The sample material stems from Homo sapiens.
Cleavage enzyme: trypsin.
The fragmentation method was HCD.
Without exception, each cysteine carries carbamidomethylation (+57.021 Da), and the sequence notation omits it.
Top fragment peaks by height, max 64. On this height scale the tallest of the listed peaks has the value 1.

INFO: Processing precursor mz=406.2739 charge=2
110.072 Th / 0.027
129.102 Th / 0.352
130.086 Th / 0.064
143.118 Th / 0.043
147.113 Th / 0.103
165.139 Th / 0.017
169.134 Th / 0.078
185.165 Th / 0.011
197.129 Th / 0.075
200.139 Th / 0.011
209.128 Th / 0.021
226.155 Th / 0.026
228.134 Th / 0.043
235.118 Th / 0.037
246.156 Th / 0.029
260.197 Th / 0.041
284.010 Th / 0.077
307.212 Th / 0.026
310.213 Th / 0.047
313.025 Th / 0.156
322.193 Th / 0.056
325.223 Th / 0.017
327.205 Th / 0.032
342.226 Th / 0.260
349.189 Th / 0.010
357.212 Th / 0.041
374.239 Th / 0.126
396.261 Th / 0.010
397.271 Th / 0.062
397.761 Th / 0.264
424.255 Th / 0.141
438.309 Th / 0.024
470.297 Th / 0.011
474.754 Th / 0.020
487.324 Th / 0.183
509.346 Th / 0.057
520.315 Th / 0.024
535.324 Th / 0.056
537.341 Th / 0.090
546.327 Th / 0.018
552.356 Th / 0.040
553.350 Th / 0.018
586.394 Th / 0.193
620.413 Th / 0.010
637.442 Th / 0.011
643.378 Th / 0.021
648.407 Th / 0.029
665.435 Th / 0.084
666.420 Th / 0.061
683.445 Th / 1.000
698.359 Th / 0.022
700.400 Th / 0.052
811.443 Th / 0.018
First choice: KPVINLK
Chance of being right: 99%
Modified residues: none
Calculated monoisotopic mass: 810.5327 Da
Explained intensity: 83%
From protein: Centrosomal protein kizuna (KIZ, Q2M2Z5)
Residues: 633-639
Organism: Homo sapiens
Peak labels: y1-H2O (129.102); y1-NH3 (130.086); y1 (147.113); int(PV-CO) (169.134); int(PV) (197.129); int(IN-CO) (200.139); b2-NH3 (209.128); b2 (226.155); int(IN) (228.134); y2 (260.197); b3-H2O (307.212); int(PVI) (310.213); b3 (325.223); int(VIN) (327.205); y6 2+ (342.226); y3-NH3 (357.212); y3 (374.239); p-H2O 2+ (397.271); p-NH3 2+ (397.761); int(PVIN) (424.255); b4 (438.309); y4-NH3 (470.297); y4 (487.324); b5-NH3 (535.324); int(PVINL) (537.341); b5 (552.356); y5 (586.394); a6 (637.442); b6-NH3 (648.407); b6 (665.435); y6-NH3 (666.420); y6 (683.445)